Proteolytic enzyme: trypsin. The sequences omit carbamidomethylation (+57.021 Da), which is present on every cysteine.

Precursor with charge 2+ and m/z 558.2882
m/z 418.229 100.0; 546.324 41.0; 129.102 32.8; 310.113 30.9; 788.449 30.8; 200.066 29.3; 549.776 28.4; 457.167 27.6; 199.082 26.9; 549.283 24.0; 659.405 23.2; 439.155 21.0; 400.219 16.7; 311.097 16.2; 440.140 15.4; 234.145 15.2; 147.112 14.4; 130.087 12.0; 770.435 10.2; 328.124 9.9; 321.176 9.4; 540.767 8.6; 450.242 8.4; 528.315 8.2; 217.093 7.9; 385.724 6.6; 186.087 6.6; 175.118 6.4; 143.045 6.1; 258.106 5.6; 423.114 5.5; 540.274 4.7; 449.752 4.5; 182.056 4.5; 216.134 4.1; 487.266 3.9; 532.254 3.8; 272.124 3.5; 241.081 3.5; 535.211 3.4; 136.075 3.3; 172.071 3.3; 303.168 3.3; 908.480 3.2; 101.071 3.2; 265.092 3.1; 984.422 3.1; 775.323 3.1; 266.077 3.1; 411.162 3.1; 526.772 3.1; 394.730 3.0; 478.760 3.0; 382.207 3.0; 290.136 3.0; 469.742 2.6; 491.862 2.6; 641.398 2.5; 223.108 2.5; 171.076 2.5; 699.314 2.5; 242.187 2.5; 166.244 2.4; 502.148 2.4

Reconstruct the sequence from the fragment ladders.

The 2+ precursor at m/z 558.2882 corresponds to a neutral mass of 1114.562 Da.

y series, read from the C-terminus, beginning at water plus a proton (19.018):
y1 147.112: +128.094 = K
y2 234.145: +87.033 = S
y3 321.176: +87.031 = S
y4 418.229: +97.053 = P
y5 546.324: +128.095 = K
y6 659.405: +113.081 = L/I
y7 788.449: +129.044 = E
Beyond the last y ion, up to the whole peptide (MH+): 327.12 = a gap (residues unknown)

b ions read from the N-terminal end; the starting point is a proton (1.007):
b1 143.045: +142.038 = N with the terminal +27.99
b2 200.066: +57.021 = G
b3 328.124: +128.058 = Q
b4 457.167: +129.043 = E

The peptide assignment is [Formyl]-NGQEIKPSSK, for which the calculated mass is 1114.562 Da. Telling L from I takes more than these masses.

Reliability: very likely, 90%
Fragment ions: 147.112 [y1]; 234.145 [y2]; 321.176 [y3]; 418.229 [y4]; 546.324 [y5]; 659.405 [y6]; 788.449 [y7]; 394.730 [y7²⁺]; 487.266 [y9²⁺]; 143.045 [b1]; 200.066 [b2]; 328.124 [b3]; 457.167 [b4]; 129.102 [y1-H2O]; 130.087 [y1-NH3]; 216.134 [y2-H2O]; 303.168 [y3-H2O]; 400.219 [y4-H2O]; 528.315 [y5-H2O]; 641.398 [y6-H2O]; 770.435 [y7-H2O]; 385.724 [y7-H2O²⁺]; 449.752 [y8-H2O²⁺]; 450.242 [y8-NH3²⁺]; 182.056 [b2-H2O]; 310.113 [b3-H2O]; 311.097 [b3-NH3]; 439.155 [b4-H2O]; 440.140 [b4-NH3]; 172.071 [a2]; 549.283 [prec-H2O²⁺]; 549.776 [prec-NH3²⁺]; 186.087 [GQ internal]; 242.187 [IK internal]; 258.106 [QE internal]; 272.124 [PSS internal]; 101.071 [Q immonium]